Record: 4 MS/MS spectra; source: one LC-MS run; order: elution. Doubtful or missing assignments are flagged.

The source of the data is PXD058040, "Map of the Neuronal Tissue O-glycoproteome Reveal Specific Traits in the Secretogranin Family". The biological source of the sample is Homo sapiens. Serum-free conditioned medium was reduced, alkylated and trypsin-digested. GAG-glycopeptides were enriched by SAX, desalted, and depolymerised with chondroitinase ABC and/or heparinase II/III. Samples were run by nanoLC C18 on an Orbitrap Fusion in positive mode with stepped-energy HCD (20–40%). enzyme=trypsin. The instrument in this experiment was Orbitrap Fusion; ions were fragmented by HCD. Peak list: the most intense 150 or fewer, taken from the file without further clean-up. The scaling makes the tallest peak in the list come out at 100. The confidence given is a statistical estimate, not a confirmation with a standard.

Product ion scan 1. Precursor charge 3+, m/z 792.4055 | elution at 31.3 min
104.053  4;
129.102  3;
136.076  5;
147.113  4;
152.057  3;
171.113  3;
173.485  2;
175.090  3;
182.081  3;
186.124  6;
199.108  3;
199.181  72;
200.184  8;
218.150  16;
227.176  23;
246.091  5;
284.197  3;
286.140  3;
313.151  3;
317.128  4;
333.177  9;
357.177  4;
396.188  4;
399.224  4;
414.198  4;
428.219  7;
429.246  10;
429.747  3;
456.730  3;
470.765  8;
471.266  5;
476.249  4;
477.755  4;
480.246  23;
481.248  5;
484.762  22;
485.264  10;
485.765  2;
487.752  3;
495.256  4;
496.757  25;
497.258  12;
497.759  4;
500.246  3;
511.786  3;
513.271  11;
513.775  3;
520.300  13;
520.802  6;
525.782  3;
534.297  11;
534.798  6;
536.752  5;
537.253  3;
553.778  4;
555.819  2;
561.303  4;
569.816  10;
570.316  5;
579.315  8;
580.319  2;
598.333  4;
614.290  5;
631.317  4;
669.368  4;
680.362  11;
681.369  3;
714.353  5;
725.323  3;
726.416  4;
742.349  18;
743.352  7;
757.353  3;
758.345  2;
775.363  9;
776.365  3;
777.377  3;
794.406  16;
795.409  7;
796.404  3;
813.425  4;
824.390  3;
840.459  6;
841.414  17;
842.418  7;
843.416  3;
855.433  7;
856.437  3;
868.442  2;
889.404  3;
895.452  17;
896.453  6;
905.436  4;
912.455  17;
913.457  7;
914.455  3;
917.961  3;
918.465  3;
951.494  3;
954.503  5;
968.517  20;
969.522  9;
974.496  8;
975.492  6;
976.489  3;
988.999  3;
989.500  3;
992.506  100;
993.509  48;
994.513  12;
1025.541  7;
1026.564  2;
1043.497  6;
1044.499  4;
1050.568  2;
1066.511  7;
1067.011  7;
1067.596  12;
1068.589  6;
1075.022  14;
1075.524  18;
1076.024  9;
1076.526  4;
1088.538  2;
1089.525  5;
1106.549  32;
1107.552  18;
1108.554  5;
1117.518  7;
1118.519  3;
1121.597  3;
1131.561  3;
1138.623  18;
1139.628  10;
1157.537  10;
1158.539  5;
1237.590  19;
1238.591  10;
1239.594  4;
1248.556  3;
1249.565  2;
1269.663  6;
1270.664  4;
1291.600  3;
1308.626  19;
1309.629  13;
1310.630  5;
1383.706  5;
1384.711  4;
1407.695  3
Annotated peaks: [(147.113, "y1"), (218.150, "y2"), (333.177, "y3"), (480.246, "y4"), (579.315, "y5"), (680.362, "y6"), (794.406, "y7"), (895.452, "y8"), (992.506, "y9"), (496.757, "y9^2"), (1106.549, "y10"), (553.778, "y10^2"), (1237.590, "y11"), (1308.626, "y12"), (1407.695, "y13"), (917.961, "y16^2"), (988.999, "y18^2"), (1075.022, "y20^2"), (1131.561, "y21^2"), (227.176, "b2"), (284.197, "b3"), (399.224, "b4"), (726.416, "b7"), (840.459, "b8"), (968.517, "b9"), (484.762, "b9^2"), (534.297, "b10^2"), (1138.623, "b11"), (569.816, "b11^2"), (1269.663, "b12"), (1383.706, "b13"), (129.102, "y1-18"), (561.303, "y5-18"), (974.496, "y9-18"), (487.752, "y9-18^2"), (1088.538, "y10-18"), (1089.525, "y10-17"), (1291.600, "y12-17"), (1066.511, "y20-17^2"), (951.494, "b9-17"), (476.249, "b9-17^2"), (1050.568, "b10-17"), (525.782, "b10-17^2"), (1121.597, "b11-17"), (199.181, "a2"), (171.113, "int(IG)"), (199.108, "int(PT)"), (246.091, "int(MN)"), (286.140, "int(IGD)"), (313.151, "int(NPT)"), (317.128, "int(AMN)"), (357.177, "int(IGDA)"), (414.198, "int(PTNT)"), (513.271, "int(PTNTV)"), (104.053, "immonium M"), (200.184, "a2 isotope"), (481.248, "y4 isotope"), (485.264, "b9^2 isotope"), (485.765, "b9^2 2nd isotope"), (497.258, "y9^2 isotope"), (497.759, "y9^2 2nd isotope"), (534.798, "b10^2 isotope"), (570.316, "b11^2 isotope"), (580.319, "y5 isotope"), (681.369, "y6 isotope"), (795.409, "y7 isotope"), (896.453, "y8 isotope"), (918.465, "y16^2 isotope"), (969.522, "b9 isotope"), (975.492, "y9-18 isotope"), (976.489, "y9-18 2nd isotope"), (989.500, "y18^2 isotope"), (993.509, "y9 isotope"), (994.513, "y9 2nd isotope"), (1067.011, "y20-17^2 isotope"), (1075.524, "y20^2 isotope"), (1076.024, "y20^2 2nd isotope"), (1076.526, "y20^2 3rd isotope"), (1107.552, "y10 isotope"), (1108.554, "y10 2nd isotope"), (1139.628, "b11 isotope"), (1238.591, "y11 isotope"), (1239.594, "y11 2nd isotope"), (1270.664, "b12 isotope"), (1309.629, "y12 isotope"), (1310.630, "y12 2nd isotope"), (1384.711, "b13 isotope")]
Leading candidate: LIGDAAK[Carbamidomethyl]NQVAMNPTNTVFDAK
ID confidence: 90%

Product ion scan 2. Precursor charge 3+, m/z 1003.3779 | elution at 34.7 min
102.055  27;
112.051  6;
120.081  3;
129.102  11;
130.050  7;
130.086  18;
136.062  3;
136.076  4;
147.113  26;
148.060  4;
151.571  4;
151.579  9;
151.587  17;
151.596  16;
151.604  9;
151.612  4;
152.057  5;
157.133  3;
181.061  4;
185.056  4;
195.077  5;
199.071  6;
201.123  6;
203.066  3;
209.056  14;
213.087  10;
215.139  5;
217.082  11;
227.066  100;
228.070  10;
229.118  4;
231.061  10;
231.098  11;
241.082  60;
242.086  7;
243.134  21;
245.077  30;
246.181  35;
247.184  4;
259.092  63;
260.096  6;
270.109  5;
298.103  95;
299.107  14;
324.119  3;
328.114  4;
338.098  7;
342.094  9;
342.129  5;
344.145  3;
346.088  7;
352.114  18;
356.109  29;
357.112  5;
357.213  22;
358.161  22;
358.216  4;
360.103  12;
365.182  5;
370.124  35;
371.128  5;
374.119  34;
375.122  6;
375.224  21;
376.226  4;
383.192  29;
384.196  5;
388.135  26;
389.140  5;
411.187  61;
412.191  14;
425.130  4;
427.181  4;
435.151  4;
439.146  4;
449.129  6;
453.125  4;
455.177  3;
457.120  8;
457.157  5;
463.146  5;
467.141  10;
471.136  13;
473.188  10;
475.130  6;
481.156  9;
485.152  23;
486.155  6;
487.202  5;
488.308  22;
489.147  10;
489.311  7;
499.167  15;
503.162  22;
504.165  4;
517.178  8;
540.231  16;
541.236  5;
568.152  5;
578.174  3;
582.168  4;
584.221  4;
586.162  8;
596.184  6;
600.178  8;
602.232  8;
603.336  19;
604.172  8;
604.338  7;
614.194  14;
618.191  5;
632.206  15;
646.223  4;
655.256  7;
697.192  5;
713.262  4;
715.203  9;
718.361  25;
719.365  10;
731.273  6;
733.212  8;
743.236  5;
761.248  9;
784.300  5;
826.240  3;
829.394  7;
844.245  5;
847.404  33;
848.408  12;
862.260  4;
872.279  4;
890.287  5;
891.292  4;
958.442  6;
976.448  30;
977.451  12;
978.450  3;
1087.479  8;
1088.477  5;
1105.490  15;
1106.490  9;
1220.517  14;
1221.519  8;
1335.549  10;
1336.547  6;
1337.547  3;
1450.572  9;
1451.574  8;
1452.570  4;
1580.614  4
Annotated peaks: [(147.113, "y1"), (246.181, "y2"), (375.224, "y3"), (488.308, "y4"), (603.336, "y5"), (718.361, "y6"), (847.404, "y7"), (976.448, "y8"), (1105.490, "y9"), (1220.517, "y10"), (1335.549, "y11"), (1450.572, "y12"), (227.066, "b2"), (298.103, "b3"), (411.187, "b4"), (540.231, "b5"), (655.256, "b6"), (784.300, "b7"), (129.102, "y1-18"), (130.086, "y1-17"), (357.213, "y3-18"), (829.394, "y7-18"), (958.442, "y8-18"), (1087.479, "y9-18"), (209.056, "b2-18"), (102.055, "a1"), (199.071, "a2"), (270.109, "a3"), (383.192, "a4"), (201.123, "int(DL-28)"), (203.066, "int(DD-28)"), (215.139, "int(IE-28)"), (217.082, "int(ED-28)"), (229.118, "int(DL)"), (231.061, "int(DD)"), (231.098, "int(EE-28)"), (241.082, "int(EE-18)"), (243.134, "int(IE)"), (245.077, "int(ED)"), (259.092, "int(EE)"), (342.094, "int(EDD-18)"), (344.145, "int(DDL)"), (346.088, "int(DDD)"), (356.109, "int(EDE-18)"), (358.161, "int(IED)"), (360.103, "int(EDD)"), (370.124, "int(EEE-18)"), (374.119, "int(EDE)"), (388.135, "int(EEE)"), (473.188, "int(EDDL)"), (475.130, "int(EDDD)"), (487.202, "int(IEDE)"), (489.147, "int(EEDD)"), (503.162, "int(EDEE)"), (517.178, "int(EEEE)"), (228.070, "b2 isotope"), (242.086, "int(EE-18) isotope"), (247.184, "y2 isotope"), (260.096, "int(EE) isotope"), (299.107, "b3 isotope"), (357.112, "int(EDE-18) isotope"), (358.216, "y3-18 isotope"), (371.128, "int(EEE-18) isotope"), (375.122, "int(EDE) isotope"), (376.226, "y3 isotope"), (384.196, "a4 isotope"), (389.140, "int(EEE) isotope"), (412.191, "b4 isotope"), (489.311, "y4 isotope"), (504.165, "int(EDEE) isotope"), (541.236, "b5 isotope"), (604.338, "y5 isotope"), (719.365, "y6 isotope"), (848.408, "y7 isotope"), (977.451, "y8 isotope"), (978.450, "y8 2nd isotope"), (1088.477, "y9-18 isotope"), (1106.490, "y9 isotope"), (1221.519, "y10 isotope"), (1336.547, "y11 isotope"), (1337.547, "y11 2nd isotope"), (1451.574, "y12 isotope"), (1452.570, "y12 2nd isotope")]
Leading candidate: EN[Ammonia-loss]AIEDEEEEEEEDDDEEEDDLEVK
ID confidence: 75%

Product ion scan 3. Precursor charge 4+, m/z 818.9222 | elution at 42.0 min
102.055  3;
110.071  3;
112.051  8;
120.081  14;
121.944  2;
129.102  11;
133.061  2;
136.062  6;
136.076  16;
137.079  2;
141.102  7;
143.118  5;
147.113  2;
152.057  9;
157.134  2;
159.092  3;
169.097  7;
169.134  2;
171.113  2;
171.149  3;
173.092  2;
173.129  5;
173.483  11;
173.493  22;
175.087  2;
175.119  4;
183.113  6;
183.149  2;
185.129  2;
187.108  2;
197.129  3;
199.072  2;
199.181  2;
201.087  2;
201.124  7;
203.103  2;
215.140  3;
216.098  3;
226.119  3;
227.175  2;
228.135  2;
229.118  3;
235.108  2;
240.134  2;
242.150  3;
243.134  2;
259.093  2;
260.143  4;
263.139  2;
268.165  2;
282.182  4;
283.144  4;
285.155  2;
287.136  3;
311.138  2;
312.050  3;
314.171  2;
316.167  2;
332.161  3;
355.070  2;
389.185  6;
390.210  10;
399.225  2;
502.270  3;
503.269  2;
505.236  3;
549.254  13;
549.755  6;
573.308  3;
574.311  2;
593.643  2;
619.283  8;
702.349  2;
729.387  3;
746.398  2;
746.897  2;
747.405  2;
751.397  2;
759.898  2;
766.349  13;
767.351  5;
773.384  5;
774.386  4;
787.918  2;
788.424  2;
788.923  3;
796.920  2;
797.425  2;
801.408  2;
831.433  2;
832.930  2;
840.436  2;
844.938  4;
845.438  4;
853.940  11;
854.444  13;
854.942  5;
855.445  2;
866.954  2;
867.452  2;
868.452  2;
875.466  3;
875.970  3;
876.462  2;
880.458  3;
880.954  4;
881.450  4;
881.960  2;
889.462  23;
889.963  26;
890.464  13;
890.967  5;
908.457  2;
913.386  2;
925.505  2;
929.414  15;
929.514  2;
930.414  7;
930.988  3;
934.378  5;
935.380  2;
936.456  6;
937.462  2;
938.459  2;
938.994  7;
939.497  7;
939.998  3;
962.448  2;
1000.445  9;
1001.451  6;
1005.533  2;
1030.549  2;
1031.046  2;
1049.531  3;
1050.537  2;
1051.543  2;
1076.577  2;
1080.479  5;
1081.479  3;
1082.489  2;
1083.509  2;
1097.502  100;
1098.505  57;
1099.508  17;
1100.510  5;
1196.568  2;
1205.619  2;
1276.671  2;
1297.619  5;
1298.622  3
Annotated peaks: [(175.119, "y1"), (390.210, "y3"), (505.236, "y4"), (619.283, "y5"), (766.349, "y6"), (929.414, "y7"), (1000.445, "y8"), (1097.502, "y9"), (549.254, "y9^2"), (1196.568, "y10"), (1297.619, "y11"), (260.143, "b2"), (389.185, "b3"), (502.270, "b4"), (573.308, "b5"), (702.349, "b6"), (773.384, "b7"), (936.456, "b8"), (1049.531, "b9"), (746.398, "b13^2"), (796.920, "b14^2"), (853.940, "b15^2"), (889.462, "b16^2"), (938.994, "b17^2"), (1080.479, "y9-17"), (787.918, "b14-18^2"), (844.938, "b15-18^2"), (880.458, "b16-18^2"), (880.954, "b16-17^2"), (1030.549, "b19-17^2"), (908.457, "a8"), (141.102, "int(PA-28)"), (143.118, "int(LG-28)"), (157.134, "int(IA-28)"), (169.097, "int(PA)"), (169.134, "int(VP-28)"), (171.113, "int(LG)"), (173.092, "int(AE-28)"), (173.129, "int(TV-28)"), (183.113, "int(TV-18)"), (185.129, "int(IA)"), (197.129, "int(VP)"), (201.087, "int(AE)"), (201.124, "int(TV)"), (215.140, "int(EI-28)"), (216.098, "int(TN)"), (235.108, "int(AY)"), (243.134, "int(EI)"), (268.165, "int(VPA)"), (283.144, "int(YF-28)"), (285.155, "int(NAV)"), (287.136, "int(TNA)"), (311.138, "int(YF)"), (314.171, "int(EIA)"), (332.161, "int(PAY)"), (102.055, "immonium E"), (120.081, "immonium F"), (136.076, "immonium Y"), (137.079, "immonium Y isotope"), (549.755, "y9^2 isotope"), (574.311, "b5 isotope"), (746.897, "b13^2 isotope"), (747.405, "b13^2 2nd isotope"), (767.351, "y6 isotope"), (774.386, "b7 isotope"), (788.424, "b14-18^2 isotope"), (788.923, "b14-18^2 2nd isotope"), (797.425, "b14^2 isotope"), (845.438, "b15-18^2 isotope"), (854.444, "b15^2 isotope"), (854.942, "b15^2 2nd isotope"), (855.445, "b15^2 3rd isotope"), (881.450, "b16-17^2 isotope"), (881.960, "b16-17^2 2nd isotope"), (889.963, "b16^2 isotope"), (890.464, "b16^2 2nd isotope"), (890.967, "b16^2 3rd isotope"), (930.414, "y7 isotope"), (937.462, "b8 isotope"), (938.459, "b8 2nd isotope"), (939.497, "b17^2 isotope"), (939.998, "b17^2 2nd isotope"), (1001.451, "y8 isotope"), (1031.046, "b19-17^2 isotope"), (1050.537, "b9 isotope"), (1051.543, "b9 2nd isotope"), (1081.479, "y9-17 isotope"), (1082.489, "y9-17 2nd isotope"), (1098.505, "y9 isotope"), (1099.508, "y9 2nd isotope"), (1100.510, "y9 3rd isotope"), (1298.622, "y11 isotope")]
Leading candidate: MKEIAEAYLGK[Carbamidomethyl]TVTNAVVTVPAYFNDSQR
ID confidence: 70%

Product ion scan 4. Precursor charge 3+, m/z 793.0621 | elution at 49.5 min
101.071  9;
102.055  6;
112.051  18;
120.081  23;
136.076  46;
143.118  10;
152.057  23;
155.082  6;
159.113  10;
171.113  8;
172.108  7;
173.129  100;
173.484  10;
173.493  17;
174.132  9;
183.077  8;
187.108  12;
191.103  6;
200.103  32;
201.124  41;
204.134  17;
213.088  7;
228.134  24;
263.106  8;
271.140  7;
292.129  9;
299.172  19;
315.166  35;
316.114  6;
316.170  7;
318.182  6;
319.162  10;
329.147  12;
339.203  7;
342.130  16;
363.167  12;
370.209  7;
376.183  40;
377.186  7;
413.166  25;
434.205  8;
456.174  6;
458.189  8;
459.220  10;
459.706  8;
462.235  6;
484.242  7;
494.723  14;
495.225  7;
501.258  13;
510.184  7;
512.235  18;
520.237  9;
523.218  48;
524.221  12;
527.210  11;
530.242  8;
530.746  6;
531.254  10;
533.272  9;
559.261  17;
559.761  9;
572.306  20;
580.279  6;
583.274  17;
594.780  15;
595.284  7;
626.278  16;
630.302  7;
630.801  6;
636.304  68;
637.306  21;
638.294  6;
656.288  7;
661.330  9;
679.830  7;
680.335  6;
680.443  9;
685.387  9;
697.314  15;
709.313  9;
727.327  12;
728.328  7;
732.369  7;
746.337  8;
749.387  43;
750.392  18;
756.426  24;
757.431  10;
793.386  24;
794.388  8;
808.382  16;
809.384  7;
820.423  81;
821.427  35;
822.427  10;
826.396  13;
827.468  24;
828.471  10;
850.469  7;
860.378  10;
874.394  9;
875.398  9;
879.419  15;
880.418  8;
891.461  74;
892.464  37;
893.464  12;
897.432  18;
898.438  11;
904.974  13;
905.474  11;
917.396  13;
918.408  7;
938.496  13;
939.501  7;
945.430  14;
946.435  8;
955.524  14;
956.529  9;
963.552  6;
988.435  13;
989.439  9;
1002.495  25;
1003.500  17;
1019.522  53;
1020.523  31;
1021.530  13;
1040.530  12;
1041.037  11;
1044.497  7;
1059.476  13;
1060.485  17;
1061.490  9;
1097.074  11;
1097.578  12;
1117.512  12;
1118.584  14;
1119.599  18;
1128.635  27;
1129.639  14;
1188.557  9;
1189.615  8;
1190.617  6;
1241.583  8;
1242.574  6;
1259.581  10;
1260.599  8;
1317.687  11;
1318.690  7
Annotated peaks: [(204.134, "y1"), (319.162, "y2"), (376.183, "y3"), (523.218, "y4"), (636.304, "y5"), (749.387, "y6"), (820.423, "y7"), (891.461, "y8"), (1019.522, "y9"), (1118.584, "y10"), (1189.615, "y11"), (1317.687, "y13"), (201.124, "b2"), (315.166, "b3"), (656.288, "b6"), (727.327, "b7"), (826.396, "b8"), (897.432, "b9"), (1060.485, "b10"), (1117.512, "b11"), (1188.557, "b12"), (1259.581, "b13"), (187.108, "y1-17"), (459.220, "y4-64"), (572.306, "y5-64"), (685.387, "y6-64"), (756.426, "y7-64"), (827.468, "y8-64"), (955.524, "y9-64"), (1002.495, "y9-17"), (501.258, "y9-18^2"), (709.313, "b7-18"), (808.382, "b8-18"), (879.419, "b9-18"), (1241.583, "b13-18"), (173.129, "a2"), (143.118, "int(AV-28)"), (171.113, "int(AV)"), (172.108, "int(QA-28)"), (200.103, "int(QA)"), (213.088, "int(PD)"), (228.134, "int(IN)"), (271.140, "int(QAA)"), (292.129, "int(AYG)"), (299.172, "int(AVQ)"), (316.114, "int(DEA)"), (342.130, "int(PDE)"), (363.167, "int(AYGA)"), (370.209, "int(AAVQ)"), (413.166, "int(PDEA)"), (456.174, "int(NPDE)"), (512.235, "int(PDEAV)"), (583.274, "int(PDEAVA)"), (101.071, "immonium Q"), (102.055, "immonium E"), (136.076, "immonium Y"), (174.132, "a2 isotope"), (316.170, "b3 isotope"), (377.186, "y3 isotope"), (524.221, "y4 isotope"), (637.306, "y5 isotope"), (728.328, "b7 isotope"), (750.392, "y6 isotope"), (757.431, "y7-64 isotope"), (809.384, "b8-18 isotope"), (821.427, "y7 isotope"), (822.427, "y7 2nd isotope"), (828.471, "y8-64 isotope"), (880.418, "b9-18 isotope"), (892.464, "y8 isotope"), (893.464, "y8 2nd isotope"), (898.438, "b9 isotope"), (956.529, "y9-64 isotope"), (1003.500, "y9-17 isotope"), (1020.523, "y9 isotope"), (1021.530, "y9 2nd isotope"), (1061.490, "b10 isotope"), (1190.617, "y11 isotope"), (1318.690, "y13 isotope")]
Leading candidate: SINPDEAVAYGAAVQAAILM[Oxidation]GDK[Carbamidomethyl]
ID confidence: 75%